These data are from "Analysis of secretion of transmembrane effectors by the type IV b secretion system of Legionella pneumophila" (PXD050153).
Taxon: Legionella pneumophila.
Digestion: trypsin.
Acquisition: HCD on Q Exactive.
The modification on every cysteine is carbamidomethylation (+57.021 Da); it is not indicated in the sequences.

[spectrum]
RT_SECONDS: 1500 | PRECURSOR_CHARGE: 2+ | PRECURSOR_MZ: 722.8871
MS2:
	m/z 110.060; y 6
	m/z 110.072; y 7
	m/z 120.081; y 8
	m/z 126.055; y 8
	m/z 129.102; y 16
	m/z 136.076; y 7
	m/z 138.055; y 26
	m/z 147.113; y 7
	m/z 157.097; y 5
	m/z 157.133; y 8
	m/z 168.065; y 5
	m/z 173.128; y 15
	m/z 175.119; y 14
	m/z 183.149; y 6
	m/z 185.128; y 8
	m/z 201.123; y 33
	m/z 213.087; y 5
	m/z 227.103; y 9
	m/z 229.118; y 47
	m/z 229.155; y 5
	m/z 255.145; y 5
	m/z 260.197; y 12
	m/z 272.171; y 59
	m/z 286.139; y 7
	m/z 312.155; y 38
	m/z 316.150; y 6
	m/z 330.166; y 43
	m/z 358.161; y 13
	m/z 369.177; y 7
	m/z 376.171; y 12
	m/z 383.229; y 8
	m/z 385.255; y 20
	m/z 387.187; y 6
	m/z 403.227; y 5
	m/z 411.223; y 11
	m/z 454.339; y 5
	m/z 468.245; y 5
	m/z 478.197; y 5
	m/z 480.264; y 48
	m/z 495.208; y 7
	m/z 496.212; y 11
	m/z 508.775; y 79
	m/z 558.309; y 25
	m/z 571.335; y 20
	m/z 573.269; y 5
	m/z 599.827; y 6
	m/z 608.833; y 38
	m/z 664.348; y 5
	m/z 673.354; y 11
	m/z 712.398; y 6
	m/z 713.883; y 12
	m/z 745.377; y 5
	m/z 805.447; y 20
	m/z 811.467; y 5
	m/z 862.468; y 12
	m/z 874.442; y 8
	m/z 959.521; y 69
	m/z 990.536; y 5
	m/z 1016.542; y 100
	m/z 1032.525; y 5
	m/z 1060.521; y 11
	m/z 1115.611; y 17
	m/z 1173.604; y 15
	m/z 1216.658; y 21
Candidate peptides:
1. VETVGPGPHWIPR: 99%
PTMs: none
Chemical formula: C67H101N19O17
Mass error: -1.8 ppm
Matched intensity: 77%
Bond coverage: 11 of 12
Protein: Protein HflK (hflK, Q5ZY88)
Residues: 92-104
Organism: Legionella pneumophila
Measured neutral mass: 1443.760 Da
Specificity: one end was not made by the enzyme
Fragment assignments: 175.12 is y1, 272.17 is y2, 385.26 is y3, 571.34 is y4, 805.45 is y6, 403.23 is y6++, 862.47 is y7, 959.52 is y8, 480.26 is y8++, 1016.54 is y9, 508.78 is y9++, 1115.61 is y10, 558.31 is y10++, 1216.66 is y11, 608.83 is y11++, 673.35 is y12++, 229.12 is b2, 330.17 is b3, 874.44 is b9, 1060.52 is b10, 1173.60 is b11, 255.15 is y2-NH3, 599.83 is y11-H2O++, 664.35 is y12-H2O++, 312.16 is b3-H2O, 411.22 is b4-H2O, 468.25 is b5-H2O, 201.12 is a2, 1032.53 is a10, 713.88 is prec-H2O++, 129.10 is internal-VG-CO, 157.10 is internal-VG, 387.19 is internal-ETVG, 110.07 is immonium H